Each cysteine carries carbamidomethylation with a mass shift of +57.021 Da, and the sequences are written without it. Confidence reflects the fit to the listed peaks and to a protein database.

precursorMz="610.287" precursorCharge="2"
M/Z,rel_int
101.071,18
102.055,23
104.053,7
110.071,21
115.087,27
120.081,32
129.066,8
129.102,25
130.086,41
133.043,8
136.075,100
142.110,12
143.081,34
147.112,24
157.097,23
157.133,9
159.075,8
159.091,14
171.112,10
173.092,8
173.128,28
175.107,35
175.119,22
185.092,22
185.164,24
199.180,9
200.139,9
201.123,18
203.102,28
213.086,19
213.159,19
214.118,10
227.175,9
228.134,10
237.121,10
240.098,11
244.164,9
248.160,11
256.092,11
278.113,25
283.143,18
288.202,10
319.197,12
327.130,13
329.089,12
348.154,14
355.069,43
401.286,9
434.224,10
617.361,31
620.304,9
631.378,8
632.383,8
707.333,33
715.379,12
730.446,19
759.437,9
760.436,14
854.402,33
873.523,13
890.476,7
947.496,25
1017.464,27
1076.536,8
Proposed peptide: TTYFSWDATK
Reliability: firm
Chemical formula: C57H78N12O18
Calculated monoisotopic mass: 1218.5557 Da
Intensity explained: 40%
Cleavages seen: 8 of 9
Measured neutral mass: 1218.559 Da
Fragment matches: 120.081 [imm F]; 129.102 [y1-H2O]; 130.086 [y1-NH3]; 136.075 [imm Y]; 147.112 [y1]; 159.091 [imm W]; 175.107 [a2]; 185.092 [b2-H2O]; 203.102 [b2]; 248.160 [y2]; 319.197 [y3]; 348.154 [b3-H2O]; 434.224 [y4]; 620.304 [y5]; 707.333 [y6]; 854.402 [y7]; 1017.464 [y8]

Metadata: Species of origin: Arabidopsis thaliana. The sample: material: anthers; time: flower stage 12-15; genotype: QQS overexpression (35S:QQS-Flag); extract: anti-FLAG immunoprecipitation. Proteins were digested with trypsin. Acquisition details: instrument LTQ, fragmentation HCD.